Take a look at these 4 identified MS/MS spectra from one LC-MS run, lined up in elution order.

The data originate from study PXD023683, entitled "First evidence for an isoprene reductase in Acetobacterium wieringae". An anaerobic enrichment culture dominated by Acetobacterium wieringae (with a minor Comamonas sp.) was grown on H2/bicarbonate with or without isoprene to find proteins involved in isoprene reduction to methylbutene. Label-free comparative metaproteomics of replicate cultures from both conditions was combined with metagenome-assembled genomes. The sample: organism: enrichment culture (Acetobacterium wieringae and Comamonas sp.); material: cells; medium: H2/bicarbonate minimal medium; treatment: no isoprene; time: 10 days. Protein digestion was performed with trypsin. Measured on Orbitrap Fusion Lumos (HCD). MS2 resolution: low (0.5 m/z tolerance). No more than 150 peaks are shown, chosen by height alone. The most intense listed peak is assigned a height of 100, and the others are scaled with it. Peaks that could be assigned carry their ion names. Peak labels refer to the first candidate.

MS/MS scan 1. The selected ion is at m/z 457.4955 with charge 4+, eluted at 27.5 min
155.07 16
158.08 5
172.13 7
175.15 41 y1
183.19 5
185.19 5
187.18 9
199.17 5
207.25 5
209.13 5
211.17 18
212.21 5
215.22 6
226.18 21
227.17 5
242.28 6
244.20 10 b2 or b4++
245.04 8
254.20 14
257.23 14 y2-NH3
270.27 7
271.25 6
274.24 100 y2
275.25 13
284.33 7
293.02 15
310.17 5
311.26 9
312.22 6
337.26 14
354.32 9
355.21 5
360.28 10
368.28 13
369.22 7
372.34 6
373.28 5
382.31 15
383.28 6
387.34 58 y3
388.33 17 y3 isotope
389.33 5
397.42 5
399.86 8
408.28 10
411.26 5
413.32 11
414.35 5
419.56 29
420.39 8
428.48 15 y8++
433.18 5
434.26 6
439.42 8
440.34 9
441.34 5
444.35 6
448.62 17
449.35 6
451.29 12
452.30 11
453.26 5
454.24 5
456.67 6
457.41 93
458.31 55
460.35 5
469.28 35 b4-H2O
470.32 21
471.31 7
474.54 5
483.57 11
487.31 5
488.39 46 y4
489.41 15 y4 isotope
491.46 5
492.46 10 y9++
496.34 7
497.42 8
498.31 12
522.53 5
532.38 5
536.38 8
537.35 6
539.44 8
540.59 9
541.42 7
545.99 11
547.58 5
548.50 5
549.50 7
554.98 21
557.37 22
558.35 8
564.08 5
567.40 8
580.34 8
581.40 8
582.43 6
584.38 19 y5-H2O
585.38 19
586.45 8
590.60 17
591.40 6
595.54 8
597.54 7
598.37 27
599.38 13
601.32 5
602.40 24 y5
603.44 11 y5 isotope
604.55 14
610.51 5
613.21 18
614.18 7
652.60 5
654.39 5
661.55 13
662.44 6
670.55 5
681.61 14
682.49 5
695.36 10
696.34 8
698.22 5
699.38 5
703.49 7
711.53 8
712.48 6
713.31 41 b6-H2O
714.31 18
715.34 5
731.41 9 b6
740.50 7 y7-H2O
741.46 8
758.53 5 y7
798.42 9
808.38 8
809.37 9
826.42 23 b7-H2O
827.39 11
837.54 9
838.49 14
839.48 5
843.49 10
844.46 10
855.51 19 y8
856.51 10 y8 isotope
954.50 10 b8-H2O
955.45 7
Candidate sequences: {"ENKDEDLKPGVNTLVR": "99%"}
Calculated mass: 1825.9534 Da

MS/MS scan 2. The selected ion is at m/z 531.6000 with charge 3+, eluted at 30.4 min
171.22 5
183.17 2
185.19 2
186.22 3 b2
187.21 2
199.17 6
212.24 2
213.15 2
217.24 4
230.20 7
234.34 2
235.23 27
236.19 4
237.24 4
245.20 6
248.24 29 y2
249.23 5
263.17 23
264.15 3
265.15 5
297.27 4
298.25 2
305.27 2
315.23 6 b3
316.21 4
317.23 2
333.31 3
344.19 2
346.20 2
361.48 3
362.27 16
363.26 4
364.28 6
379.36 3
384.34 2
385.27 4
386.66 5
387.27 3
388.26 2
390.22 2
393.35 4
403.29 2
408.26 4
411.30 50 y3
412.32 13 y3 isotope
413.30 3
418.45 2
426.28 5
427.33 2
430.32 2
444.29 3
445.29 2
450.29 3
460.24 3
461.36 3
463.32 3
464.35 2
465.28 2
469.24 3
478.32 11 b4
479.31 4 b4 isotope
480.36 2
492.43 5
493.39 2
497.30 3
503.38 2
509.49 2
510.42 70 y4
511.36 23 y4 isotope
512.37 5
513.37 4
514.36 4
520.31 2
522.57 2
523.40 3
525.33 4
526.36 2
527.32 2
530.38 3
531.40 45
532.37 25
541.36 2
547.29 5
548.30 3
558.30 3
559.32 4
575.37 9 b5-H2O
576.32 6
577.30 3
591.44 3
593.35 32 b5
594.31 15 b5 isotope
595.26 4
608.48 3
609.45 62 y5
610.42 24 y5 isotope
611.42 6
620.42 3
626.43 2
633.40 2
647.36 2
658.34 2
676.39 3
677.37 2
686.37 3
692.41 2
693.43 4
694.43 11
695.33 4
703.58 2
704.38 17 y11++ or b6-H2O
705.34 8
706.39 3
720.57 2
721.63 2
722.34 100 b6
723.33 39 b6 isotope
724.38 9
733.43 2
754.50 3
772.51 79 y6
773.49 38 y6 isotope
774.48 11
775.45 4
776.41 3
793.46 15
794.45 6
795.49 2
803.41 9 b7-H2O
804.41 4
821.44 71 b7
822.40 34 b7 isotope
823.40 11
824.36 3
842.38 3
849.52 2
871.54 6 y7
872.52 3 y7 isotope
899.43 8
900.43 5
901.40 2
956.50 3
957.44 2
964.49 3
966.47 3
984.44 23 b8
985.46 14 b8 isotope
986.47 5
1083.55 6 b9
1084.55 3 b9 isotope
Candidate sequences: {"KGEYDEVYVVYTK": "99%"}
Calculated mass: 1591.7770 Da

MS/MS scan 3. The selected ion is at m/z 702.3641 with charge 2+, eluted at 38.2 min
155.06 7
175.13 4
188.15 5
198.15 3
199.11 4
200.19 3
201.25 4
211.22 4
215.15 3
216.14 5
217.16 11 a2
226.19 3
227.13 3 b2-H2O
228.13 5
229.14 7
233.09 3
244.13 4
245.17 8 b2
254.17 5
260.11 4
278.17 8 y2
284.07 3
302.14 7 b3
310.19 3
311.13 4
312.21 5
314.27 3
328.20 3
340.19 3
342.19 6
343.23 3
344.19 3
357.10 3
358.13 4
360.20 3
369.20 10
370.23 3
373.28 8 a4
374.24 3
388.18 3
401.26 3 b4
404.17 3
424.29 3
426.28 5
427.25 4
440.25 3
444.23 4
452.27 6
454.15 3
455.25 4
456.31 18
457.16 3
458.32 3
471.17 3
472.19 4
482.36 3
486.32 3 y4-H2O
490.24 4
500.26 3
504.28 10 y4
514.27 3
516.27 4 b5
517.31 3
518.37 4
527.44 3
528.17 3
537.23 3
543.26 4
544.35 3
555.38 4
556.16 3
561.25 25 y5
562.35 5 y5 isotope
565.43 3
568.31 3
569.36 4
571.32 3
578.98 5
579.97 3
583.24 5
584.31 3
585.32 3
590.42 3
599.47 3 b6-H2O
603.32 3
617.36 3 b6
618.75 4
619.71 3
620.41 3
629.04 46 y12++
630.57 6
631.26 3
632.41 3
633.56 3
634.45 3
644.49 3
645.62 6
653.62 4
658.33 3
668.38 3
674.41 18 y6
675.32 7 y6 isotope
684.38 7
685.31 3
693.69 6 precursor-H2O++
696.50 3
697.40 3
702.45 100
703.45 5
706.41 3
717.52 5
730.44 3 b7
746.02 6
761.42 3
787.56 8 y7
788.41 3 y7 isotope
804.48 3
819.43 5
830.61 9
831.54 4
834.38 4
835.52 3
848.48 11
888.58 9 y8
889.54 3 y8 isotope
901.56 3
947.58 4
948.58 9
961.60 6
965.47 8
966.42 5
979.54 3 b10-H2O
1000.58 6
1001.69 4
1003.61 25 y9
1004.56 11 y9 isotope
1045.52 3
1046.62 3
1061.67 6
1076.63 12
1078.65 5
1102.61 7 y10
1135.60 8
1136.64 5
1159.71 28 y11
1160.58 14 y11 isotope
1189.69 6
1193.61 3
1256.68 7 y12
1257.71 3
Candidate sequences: {"FPGVDTILGPEMK": "99%"}
Calculated mass: 1402.7166 Da

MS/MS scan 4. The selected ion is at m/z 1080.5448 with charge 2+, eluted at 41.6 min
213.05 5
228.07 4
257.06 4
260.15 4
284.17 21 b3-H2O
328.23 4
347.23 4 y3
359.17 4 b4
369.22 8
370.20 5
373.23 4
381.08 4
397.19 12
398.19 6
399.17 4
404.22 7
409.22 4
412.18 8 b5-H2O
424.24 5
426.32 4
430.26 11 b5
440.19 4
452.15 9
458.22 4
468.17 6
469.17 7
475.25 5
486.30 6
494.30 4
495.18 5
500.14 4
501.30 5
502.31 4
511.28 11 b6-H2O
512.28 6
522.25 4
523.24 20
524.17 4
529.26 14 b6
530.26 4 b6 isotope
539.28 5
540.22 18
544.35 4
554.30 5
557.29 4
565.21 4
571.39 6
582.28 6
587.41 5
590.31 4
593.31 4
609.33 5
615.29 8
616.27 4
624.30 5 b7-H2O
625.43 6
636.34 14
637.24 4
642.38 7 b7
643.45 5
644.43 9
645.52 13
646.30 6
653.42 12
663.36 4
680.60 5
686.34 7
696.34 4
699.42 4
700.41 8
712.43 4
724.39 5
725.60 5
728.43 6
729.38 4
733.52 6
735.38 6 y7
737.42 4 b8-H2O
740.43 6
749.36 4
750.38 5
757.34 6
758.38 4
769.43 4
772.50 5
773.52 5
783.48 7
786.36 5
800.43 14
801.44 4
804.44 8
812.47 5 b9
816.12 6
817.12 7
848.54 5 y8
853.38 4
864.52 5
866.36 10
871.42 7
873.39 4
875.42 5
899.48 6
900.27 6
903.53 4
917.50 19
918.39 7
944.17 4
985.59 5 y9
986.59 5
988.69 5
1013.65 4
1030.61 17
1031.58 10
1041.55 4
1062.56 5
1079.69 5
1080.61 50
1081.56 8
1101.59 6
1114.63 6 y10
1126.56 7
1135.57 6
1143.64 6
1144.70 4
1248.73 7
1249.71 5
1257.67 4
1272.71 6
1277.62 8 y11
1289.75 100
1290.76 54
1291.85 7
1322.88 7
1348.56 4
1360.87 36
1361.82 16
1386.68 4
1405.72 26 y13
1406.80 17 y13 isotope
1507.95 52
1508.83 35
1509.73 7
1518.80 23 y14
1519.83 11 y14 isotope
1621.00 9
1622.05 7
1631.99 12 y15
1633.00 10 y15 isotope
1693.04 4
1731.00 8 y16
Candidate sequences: {"DSVGAVILGAYEHISEGDTVK": "99%"}
Calculated mass: 2159.0746 Da